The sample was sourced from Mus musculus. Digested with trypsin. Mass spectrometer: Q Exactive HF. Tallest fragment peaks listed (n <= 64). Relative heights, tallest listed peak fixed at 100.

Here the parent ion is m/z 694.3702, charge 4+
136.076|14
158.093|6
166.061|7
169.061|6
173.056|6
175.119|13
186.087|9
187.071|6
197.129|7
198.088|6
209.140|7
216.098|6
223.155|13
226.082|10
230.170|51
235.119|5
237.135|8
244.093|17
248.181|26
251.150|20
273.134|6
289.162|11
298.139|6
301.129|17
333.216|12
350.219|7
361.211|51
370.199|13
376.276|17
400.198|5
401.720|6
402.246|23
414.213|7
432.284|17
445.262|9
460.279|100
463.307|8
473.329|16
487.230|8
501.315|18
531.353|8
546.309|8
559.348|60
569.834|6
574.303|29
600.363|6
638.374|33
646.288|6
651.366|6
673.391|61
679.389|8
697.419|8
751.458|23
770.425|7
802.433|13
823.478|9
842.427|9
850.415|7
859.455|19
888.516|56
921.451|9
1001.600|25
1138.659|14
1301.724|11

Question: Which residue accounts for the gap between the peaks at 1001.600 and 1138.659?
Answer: The peaks are 137.059 apart, matching histidine (H) with residue mass 137.059.

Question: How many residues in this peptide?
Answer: Residues: 24.

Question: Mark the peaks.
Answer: y1 +R 175.119 | y3 +GG 289.162 | y4 +L 402.246 | y5 +V 501.315 | y6 +H 638.374 | y7 +L 751.458 | y8 +H 888.516 | y9 +I 1001.600 | y10 +H 1138.659 | y10^2 569.834 | y11 +Y 1301.724 | y11^2 651.366 | b1 +(+229.16)-M 361.211 | b2 +V 460.279 | b3 +V 559.348 | b4 +N 673.391 | b5 +E 802.433 | b6 +G 859.455 | y1-NH3 158.093 | b6-NH3 842.427 | a1 333.216 | a2 432.284 | a3 531.353 | int. EG-H2O 169.061 | int. DG 173.056 | int. GQ 186.087 | int. EG 187.071 | int. QS-H2O 198.088 | int. HV-CO 209.140 | int. QS 216.098 | int. HI-CO 223.155 | int. NE-H2O 226.082 | int. HV 237.135 | int. NE 244.093 | int. HI 251.150 | int. YH-CO 273.134 | int. YH 301.129 | int. LHV 350.219 | int. VYH 400.198 | int. YHI 414.213 | int. SVYH 487.230 | immonium Y 136.076 | tag ion 230.170

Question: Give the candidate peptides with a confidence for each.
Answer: (+229.16)-MVVNEGADGGQSVYHIHLHVLGGR
Estimated confidence: 0.90

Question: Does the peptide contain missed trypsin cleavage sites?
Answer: The peptide contains none.

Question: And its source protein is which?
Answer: Adenosine 5'-monophosphoramidase HINT1 (Hint1, P70349), residues 96 to 119.